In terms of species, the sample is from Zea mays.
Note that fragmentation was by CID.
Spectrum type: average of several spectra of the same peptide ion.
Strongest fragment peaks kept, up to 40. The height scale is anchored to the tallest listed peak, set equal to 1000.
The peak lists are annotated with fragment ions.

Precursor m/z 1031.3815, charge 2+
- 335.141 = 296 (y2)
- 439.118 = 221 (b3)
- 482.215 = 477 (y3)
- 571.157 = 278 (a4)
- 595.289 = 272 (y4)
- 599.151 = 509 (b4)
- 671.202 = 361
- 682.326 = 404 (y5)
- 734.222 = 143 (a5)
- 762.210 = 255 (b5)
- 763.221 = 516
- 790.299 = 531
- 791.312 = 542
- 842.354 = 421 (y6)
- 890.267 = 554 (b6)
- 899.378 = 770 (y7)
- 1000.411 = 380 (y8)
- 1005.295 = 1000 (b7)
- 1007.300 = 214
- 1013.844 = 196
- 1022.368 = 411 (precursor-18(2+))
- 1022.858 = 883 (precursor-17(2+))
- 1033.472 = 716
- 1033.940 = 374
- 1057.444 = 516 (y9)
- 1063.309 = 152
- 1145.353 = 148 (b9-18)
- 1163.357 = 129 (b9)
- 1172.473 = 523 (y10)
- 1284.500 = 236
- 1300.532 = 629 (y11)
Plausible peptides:
1. YC[Carbamidomethyl]DC[Carbamidomethyl]YQDGTGC[Carbamidomethyl]SLFC[Carbamidomethyl]R | 99%
Calculated monoisotopic mass: 2060.7485 Da | Backbone bonds with an ion: 12 of 15 | Residues whose order the peaks leave open: Y1-D3, C15-R16